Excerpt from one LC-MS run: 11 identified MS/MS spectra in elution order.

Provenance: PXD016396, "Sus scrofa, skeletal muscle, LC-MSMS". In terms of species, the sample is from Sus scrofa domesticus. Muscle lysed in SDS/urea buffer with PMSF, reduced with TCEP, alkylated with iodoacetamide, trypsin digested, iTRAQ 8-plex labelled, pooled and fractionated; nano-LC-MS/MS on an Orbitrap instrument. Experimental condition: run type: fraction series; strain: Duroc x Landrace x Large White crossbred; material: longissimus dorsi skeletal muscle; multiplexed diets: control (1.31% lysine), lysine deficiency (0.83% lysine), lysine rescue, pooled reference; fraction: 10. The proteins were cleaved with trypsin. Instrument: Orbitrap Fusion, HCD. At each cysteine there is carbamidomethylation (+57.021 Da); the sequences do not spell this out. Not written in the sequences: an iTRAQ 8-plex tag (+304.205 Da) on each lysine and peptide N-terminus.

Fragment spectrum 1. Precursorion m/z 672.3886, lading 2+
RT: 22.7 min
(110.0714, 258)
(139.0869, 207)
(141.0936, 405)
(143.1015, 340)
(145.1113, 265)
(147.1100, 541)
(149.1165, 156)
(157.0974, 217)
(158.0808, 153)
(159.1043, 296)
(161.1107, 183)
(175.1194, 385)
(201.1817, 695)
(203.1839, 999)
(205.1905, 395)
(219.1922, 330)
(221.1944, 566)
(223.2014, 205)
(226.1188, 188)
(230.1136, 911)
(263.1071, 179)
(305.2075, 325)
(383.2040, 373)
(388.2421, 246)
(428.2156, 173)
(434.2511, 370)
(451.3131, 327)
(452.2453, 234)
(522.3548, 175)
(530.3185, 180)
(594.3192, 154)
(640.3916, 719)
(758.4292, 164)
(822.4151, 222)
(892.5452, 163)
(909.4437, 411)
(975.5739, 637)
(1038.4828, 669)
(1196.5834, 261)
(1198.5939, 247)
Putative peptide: M(ox)AAVEAK
Match probability: 0.90
Elemental formula: C44[13C]14H102N14[15N]2O17S | Order taken from the database: V4-E5
Fragment matches:
451.31 y1
452.25 b1
522.35 y2
530.32 b3-CH4SO
594.32 b3
640.39 parent-CH4SO 2+
758.43 b5-CH4SO
822.42 b5
892.55 y6

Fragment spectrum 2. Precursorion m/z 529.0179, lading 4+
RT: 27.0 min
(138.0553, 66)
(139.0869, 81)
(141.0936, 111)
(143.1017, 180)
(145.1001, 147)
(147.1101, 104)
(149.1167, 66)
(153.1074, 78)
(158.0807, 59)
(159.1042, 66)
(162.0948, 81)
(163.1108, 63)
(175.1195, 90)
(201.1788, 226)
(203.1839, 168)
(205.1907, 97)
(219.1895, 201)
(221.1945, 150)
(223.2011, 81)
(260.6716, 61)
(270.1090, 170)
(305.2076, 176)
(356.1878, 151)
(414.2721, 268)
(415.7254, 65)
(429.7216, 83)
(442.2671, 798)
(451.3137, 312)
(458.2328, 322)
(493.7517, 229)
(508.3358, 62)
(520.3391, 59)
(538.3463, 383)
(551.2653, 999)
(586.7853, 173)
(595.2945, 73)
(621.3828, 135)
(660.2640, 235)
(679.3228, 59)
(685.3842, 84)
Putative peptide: HPGDFGADAQGAM(ox)SK
Match probability: 0.99
Elemental formula: C76[13C]14H141N25[15N]2O29S | Order taken from the database: P2-D4, Q10-G11
Fragment matches:
260.67 y2-H2O 2+
270.11 internal-PGD
356.19 b4 2+
414.27 a1
429.72 b5 2+
442.27 b1
451.31 y1
458.23 b6 2+
493.75 b7 2+
520.34 y2-H2O
538.35 y2
551.27 b8 2+
586.79 b9 2+
621.38 y3-CH4SO
679.32 b11 2+
685.38 y3

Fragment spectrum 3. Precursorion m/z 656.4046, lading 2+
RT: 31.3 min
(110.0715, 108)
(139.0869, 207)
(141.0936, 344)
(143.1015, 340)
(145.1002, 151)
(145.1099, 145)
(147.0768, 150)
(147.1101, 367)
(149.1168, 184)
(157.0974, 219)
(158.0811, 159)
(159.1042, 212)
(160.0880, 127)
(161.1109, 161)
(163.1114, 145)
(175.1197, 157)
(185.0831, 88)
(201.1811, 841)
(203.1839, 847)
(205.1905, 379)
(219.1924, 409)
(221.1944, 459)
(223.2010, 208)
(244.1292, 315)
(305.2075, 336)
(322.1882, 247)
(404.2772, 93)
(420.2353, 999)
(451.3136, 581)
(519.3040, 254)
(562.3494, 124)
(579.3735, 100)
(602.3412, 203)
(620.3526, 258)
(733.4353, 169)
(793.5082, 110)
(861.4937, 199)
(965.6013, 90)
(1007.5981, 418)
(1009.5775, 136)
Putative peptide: DVTGALK
Match probability: 0.85
Elemental formula: C44[13C]14H102N14[15N]2O17 | Order taken from the database: G4-L6
Fragment matches:
420.24 b1
451.31 y1
519.30 b2
602.34 b3-H2O
620.35 b3
793.51 y5
861.49 b6

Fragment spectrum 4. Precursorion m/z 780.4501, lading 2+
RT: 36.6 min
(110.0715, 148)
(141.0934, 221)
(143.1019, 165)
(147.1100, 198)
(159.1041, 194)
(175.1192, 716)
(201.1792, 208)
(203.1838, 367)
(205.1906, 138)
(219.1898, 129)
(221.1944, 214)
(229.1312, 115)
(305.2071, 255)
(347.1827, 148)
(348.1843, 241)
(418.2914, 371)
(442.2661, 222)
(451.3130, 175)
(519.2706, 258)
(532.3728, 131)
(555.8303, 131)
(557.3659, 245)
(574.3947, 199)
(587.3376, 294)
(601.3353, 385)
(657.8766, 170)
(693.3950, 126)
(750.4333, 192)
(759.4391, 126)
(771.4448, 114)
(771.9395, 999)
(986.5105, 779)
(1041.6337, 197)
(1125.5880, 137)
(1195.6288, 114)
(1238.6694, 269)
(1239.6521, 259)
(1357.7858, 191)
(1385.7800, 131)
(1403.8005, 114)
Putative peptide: LRPALGECLAR
Match probability: 0.99
Elemental formula: C60[13C]7H118N21[15N]O18S | Order taken from the database: P3-E7
Fragment matches:
175.12 y1
229.13 y2-NH3
418.29 b1
519.27 y4
557.37 b2-NH3
574.39 b2
601.34 b8 2+
657.88 b9 2+
693.40 b10 2+
771.44 parent-H2O 2+
771.94 parent-NH3 2+
986.51 y9
1041.63 b7
1125.59 y10-NH3
1357.79 a10
1385.78 b10

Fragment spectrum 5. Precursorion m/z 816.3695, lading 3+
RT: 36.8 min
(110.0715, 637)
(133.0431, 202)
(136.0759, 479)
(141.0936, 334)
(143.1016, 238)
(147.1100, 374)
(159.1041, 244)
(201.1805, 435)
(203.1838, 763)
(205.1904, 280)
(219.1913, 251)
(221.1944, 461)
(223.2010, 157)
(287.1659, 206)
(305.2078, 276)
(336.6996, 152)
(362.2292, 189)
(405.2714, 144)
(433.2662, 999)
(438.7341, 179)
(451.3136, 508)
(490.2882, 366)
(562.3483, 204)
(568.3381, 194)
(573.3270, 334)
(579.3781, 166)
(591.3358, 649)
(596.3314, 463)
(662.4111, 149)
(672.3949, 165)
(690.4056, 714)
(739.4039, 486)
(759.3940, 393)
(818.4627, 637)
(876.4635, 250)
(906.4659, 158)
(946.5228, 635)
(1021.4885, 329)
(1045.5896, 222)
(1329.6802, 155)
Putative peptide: QYYFDCTCEHCQK
Match probability: 0.99
Elemental formula: C91[13C]14H155N27[15N]2O32S3 | Order taken from the database: C6-E9
Fragment matches:
110.07 immonium H
133.04 immonium C(cam)
136.08 immonium Y
405.27 a1
433.27 b1
438.73 y4 2+
451.31 y1
562.35 y2-NH3
568.34 a2
579.38 y2
596.33 b2
739.40 y3
759.39 b3
876.46 y4
906.47 b4
1021.49 b5

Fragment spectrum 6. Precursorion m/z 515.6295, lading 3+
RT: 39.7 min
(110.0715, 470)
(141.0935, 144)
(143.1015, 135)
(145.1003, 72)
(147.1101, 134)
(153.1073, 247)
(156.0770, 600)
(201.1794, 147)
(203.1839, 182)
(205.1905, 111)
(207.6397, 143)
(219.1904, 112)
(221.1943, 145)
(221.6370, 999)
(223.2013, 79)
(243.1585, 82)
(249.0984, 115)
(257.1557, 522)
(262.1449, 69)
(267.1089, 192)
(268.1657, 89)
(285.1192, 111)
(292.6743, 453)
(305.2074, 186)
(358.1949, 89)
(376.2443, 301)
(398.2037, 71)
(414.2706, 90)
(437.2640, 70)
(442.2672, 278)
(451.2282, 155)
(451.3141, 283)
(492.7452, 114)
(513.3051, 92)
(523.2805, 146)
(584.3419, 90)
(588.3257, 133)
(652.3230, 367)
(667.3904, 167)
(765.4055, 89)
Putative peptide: AM(ox)EIISEK
Match probability: 0.99
Elemental formula: C53[13C]14H117N15[15N]2O21S | Order taken from the database: S6-E7
Fragment matches:
305.21 cleaved tag
376.24 b1
451.31 y1
523.28 b2
588.33 b3-CH4SO
652.32 b3
667.39 y3
765.41 b4

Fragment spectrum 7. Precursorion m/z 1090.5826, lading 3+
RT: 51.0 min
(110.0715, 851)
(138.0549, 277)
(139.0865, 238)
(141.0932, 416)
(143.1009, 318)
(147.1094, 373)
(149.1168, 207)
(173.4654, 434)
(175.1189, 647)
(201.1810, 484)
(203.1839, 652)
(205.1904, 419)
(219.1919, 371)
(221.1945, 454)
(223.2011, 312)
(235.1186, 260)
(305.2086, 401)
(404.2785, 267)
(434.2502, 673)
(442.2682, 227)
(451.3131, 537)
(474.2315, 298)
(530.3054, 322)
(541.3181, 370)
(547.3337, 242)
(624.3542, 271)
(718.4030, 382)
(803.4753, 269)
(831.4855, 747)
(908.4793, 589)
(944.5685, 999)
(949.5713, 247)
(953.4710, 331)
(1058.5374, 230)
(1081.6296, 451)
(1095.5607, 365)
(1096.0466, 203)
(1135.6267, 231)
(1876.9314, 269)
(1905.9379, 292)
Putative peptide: EIGNLLHPSVPISNDEDADNKVER
Match probability: 0.90
Elemental formula: C126[13C]14H229N39[15N]2O48 | Order taken from the database: G3-N4, P8-V10, P11-D17, A18-D19, N20-E23
Fragment matches:
110.07 immonium H
175.12 y1
235.12 internal-HP
434.25 b1
541.32 b7 2+
547.33 b2
624.35 b9-H2O 2+
718.40 b4
831.49 b5
944.57 b6
949.57 y5
953.47 y14 2+
1081.63 b7
1135.63 y7
1905.94 y14

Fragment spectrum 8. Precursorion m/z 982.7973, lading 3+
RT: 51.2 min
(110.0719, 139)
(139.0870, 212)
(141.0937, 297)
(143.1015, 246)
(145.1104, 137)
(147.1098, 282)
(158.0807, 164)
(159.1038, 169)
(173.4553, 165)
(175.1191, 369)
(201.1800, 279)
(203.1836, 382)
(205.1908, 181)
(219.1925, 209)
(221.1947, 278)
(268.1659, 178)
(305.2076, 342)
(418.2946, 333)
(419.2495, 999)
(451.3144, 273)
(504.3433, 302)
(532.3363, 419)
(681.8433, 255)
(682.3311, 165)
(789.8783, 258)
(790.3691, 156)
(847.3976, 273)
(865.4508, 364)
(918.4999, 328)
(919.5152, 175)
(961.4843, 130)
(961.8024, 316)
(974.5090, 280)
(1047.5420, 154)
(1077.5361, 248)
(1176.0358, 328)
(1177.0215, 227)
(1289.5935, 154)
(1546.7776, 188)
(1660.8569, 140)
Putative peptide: NIPQM(ox)SFDDTDREPDQTFSLNR
Match probability: 0.90
Elemental formula: C117[13C]7H192N35[15N]O45S | Species: Sus scrofa | Order taken from the database: P3-D8, T10-D11, R12-E13, P14-D15, Q16-N21
Fragment matches:
175.12 y1
419.25 b1
504.34 a2
532.34 b2
681.84 y11 2+
789.88 y13 2+
847.40 y14 2+
865.45 y7
974.51 b6-NH3
1077.54 y9

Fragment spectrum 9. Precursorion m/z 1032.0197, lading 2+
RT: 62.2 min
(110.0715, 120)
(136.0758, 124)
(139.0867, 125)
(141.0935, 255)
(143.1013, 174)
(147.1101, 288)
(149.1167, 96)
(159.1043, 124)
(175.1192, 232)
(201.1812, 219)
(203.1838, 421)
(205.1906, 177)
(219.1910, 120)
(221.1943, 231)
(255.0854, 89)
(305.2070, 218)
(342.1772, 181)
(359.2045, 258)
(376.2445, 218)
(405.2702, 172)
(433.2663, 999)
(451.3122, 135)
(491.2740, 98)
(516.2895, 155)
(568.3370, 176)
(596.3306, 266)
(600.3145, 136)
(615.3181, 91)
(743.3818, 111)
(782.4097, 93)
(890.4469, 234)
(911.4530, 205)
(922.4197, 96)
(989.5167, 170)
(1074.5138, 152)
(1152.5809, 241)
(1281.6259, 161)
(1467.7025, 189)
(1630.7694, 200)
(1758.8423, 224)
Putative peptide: QYWEYVFQQQPSR
Match probability: 0.99
Elemental formula: C89[13C]7H135N24[15N]O26 | Order taken from the database: P11-S12
Fragment matches:
136.08 immonium Y
175.12 y1
342.18 y3-NH3
359.20 y3
405.27 a1
433.27 b1
568.34 a2
596.33 b2
615.32 y5
743.38 y6
782.41 b3
890.45 y7
911.45 b4
989.52 y8
1074.51 b5
1152.58 y9
1281.63 y10
1467.70 y11
1630.77 y12

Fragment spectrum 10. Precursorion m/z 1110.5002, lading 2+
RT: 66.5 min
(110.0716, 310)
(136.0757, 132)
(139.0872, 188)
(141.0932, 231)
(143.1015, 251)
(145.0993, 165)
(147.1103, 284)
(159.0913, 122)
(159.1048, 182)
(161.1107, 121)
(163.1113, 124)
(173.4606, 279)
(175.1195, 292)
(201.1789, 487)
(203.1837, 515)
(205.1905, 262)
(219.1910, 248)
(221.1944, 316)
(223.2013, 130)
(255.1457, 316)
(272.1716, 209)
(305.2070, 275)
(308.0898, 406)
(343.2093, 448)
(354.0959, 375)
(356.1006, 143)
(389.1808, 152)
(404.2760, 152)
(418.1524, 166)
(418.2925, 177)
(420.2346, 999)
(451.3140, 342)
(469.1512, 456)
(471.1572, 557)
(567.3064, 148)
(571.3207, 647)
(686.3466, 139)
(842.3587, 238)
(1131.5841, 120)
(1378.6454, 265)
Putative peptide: DFCDSCAFNIDVEAPR
Match probability: 0.99
Elemental formula: C87[13C]7H142N25[15N]O32S2 | Order taken from the database: C3-D4, S5-C6, A7-I10, V12-E13
Fragment matches:
175.12 y1
255.15 y2-NH3
272.17 y2
343.21 y3
420.23 b1
567.31 b2
571.32 y5
686.35 y6
842.36 b4
1131.58 y10
1378.65 y12

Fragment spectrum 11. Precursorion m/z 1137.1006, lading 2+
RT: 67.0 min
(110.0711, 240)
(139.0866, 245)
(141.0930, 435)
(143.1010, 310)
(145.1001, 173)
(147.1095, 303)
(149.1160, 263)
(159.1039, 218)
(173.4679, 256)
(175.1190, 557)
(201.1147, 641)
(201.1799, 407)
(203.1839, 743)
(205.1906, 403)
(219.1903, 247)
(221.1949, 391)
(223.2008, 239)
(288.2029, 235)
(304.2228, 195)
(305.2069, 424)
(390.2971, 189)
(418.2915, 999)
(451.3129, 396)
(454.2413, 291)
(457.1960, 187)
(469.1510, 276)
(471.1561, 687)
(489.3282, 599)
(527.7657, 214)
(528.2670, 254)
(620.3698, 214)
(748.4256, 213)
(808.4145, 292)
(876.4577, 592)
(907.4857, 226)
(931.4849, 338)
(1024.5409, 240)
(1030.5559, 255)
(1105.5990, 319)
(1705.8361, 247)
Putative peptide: LAMQEFM(ox)ILPVGAETFR
Match probability: 0.90
Elemental formula: C96[13C]7H165N24[15N]O28S2 | Species: Sus scrofa | Order taken from the database: E5-F6, M7-L9, P10-F16
Fragment matches:
175.12 y1
390.30 a1
418.29 b1
489.33 b2
620.37 b3
748.43 b4
876.46 y8
1024.54 b6